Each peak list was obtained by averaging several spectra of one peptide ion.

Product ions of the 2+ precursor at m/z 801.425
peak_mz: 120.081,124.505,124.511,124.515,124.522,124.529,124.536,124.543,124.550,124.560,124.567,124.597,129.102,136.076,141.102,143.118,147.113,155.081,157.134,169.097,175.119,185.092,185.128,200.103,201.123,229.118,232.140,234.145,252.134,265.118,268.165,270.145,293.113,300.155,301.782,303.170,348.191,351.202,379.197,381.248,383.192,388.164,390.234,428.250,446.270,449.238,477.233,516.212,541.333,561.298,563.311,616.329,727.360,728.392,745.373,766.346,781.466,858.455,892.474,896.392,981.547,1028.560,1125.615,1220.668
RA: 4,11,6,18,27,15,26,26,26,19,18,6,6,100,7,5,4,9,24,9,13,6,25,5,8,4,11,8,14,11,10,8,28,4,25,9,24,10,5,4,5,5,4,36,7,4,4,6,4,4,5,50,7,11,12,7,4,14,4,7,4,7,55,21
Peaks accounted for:
* 129.10 = y1-H2O
* 136.08 = Imm-Y
* 147.11 = y1
* 157.13 = a2
* 185.13 = b2
* 234.15 = y2
* 268.17 = int. PGL
* 348.19 = b3
* 381.25 = int. PGLL
* 383.19 = int. PEGV
* 390.23 = y4
* 449.24 = a4
* 477.23 = b4
* 563.31 = y11 2+
* 616.33 = y6
* 727.36 = y7-H2O
* 745.37 = y7
* 858.46 = y8
* 1028.56 = y10
* 1125.62 = y11
Best match: ALYEPGLLEPEGVSK (confidence 0.99)
Molecular formula: C73H116N16O24 | Calculated mass: 1600.8348 Da | Protein match: Pyridoxal phosphate phosphatase YigL (yigL, P27848) | Position in protein: 132-146 | Order not shown by the fragments: A1-L2, G6-L7, P10-E11, G12-V13

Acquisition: Taxonomy: Escherichia coli. How were the ions fragmented? By HCD.